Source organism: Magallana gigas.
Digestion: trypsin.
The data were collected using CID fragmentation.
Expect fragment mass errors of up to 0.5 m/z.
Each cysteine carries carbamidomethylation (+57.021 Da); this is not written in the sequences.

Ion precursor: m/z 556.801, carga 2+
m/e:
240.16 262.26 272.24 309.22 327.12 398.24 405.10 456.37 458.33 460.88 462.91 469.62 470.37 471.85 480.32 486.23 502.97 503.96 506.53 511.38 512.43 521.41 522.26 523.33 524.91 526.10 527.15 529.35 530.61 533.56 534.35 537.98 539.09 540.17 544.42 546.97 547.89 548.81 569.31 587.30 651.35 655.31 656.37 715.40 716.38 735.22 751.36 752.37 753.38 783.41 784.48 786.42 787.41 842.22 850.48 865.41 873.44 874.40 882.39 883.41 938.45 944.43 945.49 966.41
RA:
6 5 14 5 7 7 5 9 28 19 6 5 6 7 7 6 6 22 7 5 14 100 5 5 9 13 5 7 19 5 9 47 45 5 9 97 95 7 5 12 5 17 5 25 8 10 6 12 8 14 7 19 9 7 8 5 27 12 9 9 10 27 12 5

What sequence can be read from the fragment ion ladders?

The uncharged mass of the precursor at m/z 556.801 (2+) is 1111.587 Da.

Starting from water plus a proton (19.018), the y series reads from the C-terminus:
y? 458.33: +439.31 = a gap, left open
y? 587.30: +128.97 = E
y? 715.40: +128.10 = K/Q
y? 786.42: +71.02 = A
y? 873.44: +87.02 = S
y? 944.43: +70.99 = A
Last y -> MH+ (whole peptide): 168.16 = tentatively A + P, order unknown

In the b series, reading runs from the N-terminus and begins at a proton (1.007):
b? 240.16: +239.15 = a gap, left open
b? 327.12: +86.96 = S
b? 398.24: +71.12 = A
b? 526.10: +127.86 = K/Q
b? 655.31: +129.21 = E
b? 752.37: +97.06 = P
b? 865.41: +113.04 = L/I
b? 966.41: +101.00 = T
MH+ minus water minus the last b ion: 128.17 = K/Q

Result: <gap 168.16>ASA(K/Q)EPLT(K/Q), incomplete where a mass is shown. Any L could be I.

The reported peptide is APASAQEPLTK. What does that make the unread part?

168.16 = AP (calculated 168.090)
Total: 1111.587 Da calculated, 1111.587 Da from the precursor.

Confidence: 0.99
Explained peaks: 458.33 = y(4), 587.30 = y(5), 715.40 = y(6), 786.42 = y(7), 873.44 = y(8), 944.43 = y(9), 521.41 = y(10)^2, 240.16 = b(3), 327.12 = b(4), 398.24 = b(5), 526.10 = b(6), 655.31 = b(7), 752.37 = b(8), 865.41 = b(9), 966.41 = b(10), 569.31 = y(5)-18, 512.43 = y(10)-18^2, 309.22 = b(4)-18, 735.22 = b(8)-17, 938.45 = a(10), 527.15 = b(6)+i, 656.37 = b(7)+i, 716.38 = y(6)+i, 787.41 = y(7)+i, 874.40 = y(8)+i, 945.49 = y(9)+i